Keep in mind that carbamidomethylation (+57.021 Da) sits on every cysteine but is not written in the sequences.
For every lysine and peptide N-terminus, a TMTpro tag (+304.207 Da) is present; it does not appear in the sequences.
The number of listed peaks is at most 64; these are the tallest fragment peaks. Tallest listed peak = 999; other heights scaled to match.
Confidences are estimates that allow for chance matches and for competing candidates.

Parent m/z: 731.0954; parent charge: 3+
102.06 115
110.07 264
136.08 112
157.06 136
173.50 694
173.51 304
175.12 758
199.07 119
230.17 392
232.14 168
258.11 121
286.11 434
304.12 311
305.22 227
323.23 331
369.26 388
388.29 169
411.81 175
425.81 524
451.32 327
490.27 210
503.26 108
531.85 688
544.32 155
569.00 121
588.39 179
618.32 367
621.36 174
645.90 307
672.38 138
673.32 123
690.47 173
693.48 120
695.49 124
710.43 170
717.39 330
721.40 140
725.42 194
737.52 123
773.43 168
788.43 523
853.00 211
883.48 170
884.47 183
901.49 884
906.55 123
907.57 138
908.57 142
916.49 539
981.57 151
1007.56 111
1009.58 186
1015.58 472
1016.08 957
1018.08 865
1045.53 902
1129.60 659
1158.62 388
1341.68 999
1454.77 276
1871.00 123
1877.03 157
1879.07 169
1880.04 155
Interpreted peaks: 175.12: y1; 305.22: intact tag; 369.26: b1^2; 425.81: b2^2; 531.85: b4^2; 544.32: y5; 588.39: b5^2; 645.90: b6^2; 672.38: y6; 725.42: parent-17^3; 737.52: b1; 773.43: y7; 853.00: b10^2; 883.48: y8-18; 884.47: y8-17; 901.49: y8; 1129.60: y10; 1341.68: y12; 1454.77: y13
Leading candidate: KLPDLDQTQGALQR
ID confidence: firm, 99%
Chemical formula: C83[13C]14H165N23[15N]4O29
Precursor mass error: +1.2 ppm
Share of listed intensity explained: 37%
Bond coverage: 10 of 13
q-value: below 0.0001
Neutral mass: 2190.264 Da
Order not shown by the fragments: P3-D4, A11-Q13

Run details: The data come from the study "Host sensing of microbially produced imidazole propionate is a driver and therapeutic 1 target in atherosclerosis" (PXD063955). Sample organism: Mus musculus. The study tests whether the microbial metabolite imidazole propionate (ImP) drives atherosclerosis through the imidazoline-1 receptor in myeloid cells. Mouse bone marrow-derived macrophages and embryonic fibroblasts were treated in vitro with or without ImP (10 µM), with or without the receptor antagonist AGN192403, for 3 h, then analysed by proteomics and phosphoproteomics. Proteins were digested with trypsin. Spectra from Orbitrap Fusion, fragmentation method HCD.